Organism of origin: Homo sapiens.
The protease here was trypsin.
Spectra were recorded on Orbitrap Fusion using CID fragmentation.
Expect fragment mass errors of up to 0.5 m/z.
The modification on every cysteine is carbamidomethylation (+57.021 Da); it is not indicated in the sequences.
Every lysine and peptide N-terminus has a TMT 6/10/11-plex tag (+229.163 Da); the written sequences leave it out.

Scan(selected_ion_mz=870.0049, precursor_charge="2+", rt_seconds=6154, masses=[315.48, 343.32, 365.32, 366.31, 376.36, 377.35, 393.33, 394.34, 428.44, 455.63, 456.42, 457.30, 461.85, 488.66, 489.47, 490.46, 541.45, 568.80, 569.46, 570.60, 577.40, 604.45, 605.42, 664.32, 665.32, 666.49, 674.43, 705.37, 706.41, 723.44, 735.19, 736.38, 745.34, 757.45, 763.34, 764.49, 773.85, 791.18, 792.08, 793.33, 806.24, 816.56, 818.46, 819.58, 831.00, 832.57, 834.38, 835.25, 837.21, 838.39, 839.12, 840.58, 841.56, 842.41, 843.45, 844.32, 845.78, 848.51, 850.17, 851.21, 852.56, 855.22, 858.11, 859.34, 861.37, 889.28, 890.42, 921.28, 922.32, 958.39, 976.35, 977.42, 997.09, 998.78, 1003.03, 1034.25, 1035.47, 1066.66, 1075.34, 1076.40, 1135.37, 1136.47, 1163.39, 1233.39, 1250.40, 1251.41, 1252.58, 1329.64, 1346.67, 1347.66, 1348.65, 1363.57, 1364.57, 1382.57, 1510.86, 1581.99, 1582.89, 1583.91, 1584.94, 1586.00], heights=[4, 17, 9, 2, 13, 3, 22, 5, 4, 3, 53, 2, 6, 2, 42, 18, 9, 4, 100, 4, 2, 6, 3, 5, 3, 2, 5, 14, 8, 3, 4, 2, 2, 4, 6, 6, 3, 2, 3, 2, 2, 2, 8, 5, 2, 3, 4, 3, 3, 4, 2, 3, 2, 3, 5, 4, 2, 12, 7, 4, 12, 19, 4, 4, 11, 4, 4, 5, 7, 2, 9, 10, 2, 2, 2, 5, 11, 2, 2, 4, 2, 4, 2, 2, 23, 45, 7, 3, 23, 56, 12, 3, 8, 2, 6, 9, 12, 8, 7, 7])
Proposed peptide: YPSSVSAITDIK (99%)
Molecular formula: C73[13C]8H133N15[15N]2O24 | Theoretical neutral mass: 1737.9918 Da | Matched intensity: 22% | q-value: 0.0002 | Source protein: Armadillo repeat-containing protein 8 (ARMC8, Q8IUR7) | Residues: 334-345 | Protein's organism: Homo sapiens | Neutral mass: 1737.995 Da | Order not shown by the fragments: P2-S3, S6-A7
Peak labels:
* 376.36 = y1
* 489.47 = y2
* 604.45 = y3
* 705.37 = y4
* 818.46 = y5
* 976.35 = y7
* 1346.67 = y11
* 393.33 = b1
* 577.40 = b3
* 664.32 = b4
* 763.34 = b5
* 745.34 = b5-H2O
* 832.57 = b6-H2O
* 365.32 = a1
* 377.35 = y1 iso1
* 394.34 = b1 iso1
* 706.41 = y4 iso1
* 819.58 = y5 iso1